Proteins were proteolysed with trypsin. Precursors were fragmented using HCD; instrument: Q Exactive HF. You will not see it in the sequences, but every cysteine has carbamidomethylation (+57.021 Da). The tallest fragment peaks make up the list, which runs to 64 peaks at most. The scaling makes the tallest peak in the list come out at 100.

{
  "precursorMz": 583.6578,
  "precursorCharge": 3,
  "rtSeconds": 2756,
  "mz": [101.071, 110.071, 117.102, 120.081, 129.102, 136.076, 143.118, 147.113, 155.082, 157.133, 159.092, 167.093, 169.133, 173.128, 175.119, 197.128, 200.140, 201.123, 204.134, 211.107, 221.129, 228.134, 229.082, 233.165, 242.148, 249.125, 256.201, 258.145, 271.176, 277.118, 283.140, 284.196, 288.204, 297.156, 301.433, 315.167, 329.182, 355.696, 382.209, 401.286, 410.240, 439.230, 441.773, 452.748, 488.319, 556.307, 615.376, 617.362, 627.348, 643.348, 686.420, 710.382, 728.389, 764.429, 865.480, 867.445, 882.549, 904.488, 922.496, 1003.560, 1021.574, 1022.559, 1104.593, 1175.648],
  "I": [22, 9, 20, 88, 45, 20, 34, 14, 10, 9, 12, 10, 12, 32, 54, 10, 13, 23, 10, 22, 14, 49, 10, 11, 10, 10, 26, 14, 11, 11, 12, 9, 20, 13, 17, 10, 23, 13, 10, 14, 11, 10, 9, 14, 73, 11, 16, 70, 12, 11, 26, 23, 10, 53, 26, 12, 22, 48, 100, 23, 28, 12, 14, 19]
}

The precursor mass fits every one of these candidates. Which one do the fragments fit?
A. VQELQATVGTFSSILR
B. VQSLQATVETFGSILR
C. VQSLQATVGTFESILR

Selected: C, VQSLQATVGTFESILR. b and y ions with a match: 5 for A, 11 for B and 14 for C.

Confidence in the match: very high, 99%
Peaks accounted for: Imm-Q = 101.071; Imm-F = 120.081; SL-CO internal = 173.128; y1 = 175.119; a2 = 200.140; SL internal = 201.123; b2-NH3 = 211.107; TF-CO internal = 221.129; b2 = 228.134; LQ internal = 242.148; TF internal = 249.125; TVG internal = 258.145; y2-NH3 = 271.176; FE internal = 277.118; y2 = 288.204; b3-H2O = 297.156; b3 = 315.167; QSL internal = 329.182; y3 = 401.286; b4-H2O = 410.240; y8-H2O++ = 452.748; y4 = 488.319; b5 = 556.307; y5 = 617.362; b6 = 627.348; b7-H2O = 710.382; b7 = 728.389; y6 = 764.429; y7 = 865.480; b9-NH3 = 867.445; y8-H2O = 904.488; y8 = 922.496; y9-H2O = 1003.560; y9 = 1021.574; y10-H2O = 1104.593; y11-H2O = 1175.648